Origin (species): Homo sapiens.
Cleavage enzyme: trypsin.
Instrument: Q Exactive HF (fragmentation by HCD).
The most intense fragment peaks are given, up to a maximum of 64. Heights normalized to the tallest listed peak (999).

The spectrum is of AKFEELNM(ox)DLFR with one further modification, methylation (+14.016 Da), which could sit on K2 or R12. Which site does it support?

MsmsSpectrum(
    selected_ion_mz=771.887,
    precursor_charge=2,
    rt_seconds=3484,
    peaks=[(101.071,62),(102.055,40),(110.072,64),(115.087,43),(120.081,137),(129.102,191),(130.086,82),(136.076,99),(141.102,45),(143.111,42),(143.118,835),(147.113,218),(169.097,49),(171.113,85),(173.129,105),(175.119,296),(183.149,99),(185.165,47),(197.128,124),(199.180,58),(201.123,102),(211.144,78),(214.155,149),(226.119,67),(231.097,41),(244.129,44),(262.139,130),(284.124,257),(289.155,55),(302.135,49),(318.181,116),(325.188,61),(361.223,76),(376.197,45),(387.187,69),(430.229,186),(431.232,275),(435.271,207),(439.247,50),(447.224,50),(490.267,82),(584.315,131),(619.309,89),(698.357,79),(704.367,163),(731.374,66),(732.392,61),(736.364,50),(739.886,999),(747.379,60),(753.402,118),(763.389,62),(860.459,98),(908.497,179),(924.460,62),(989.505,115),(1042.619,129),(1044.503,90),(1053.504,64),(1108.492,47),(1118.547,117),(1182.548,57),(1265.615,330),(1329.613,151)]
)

y1 at 175.119, y3 at 435.271 and y10 at 1329.613 can be matched with the modification on K2, but not with it on R12. The modified site is K2, giving AK(me)FEELNM(ox)DLFR.

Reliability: 90%
Identified fragments: 175.12 (y1); 435.27 (y3); 924.46 (y7); 1053.50 (y8); 1182.55 (y9); 1329.61 (y10); 736.36 (y11^2); 214.16 (b2); 361.22 (b3); 490.27 (b4); 619.31 (b5); 732.39 (b6); 1108.49 (b9); 747.38 (y6-64); 860.46 (y7-64); 989.51 (y8-64); 1118.55 (y9-64); 1265.62 (y10-64); 704.37 (y11-64^2); 197.13 (b2-17); 1044.50 (b9-64); 739.89 (p-64^2); 102.06 (imm E); 120.08 (imm F)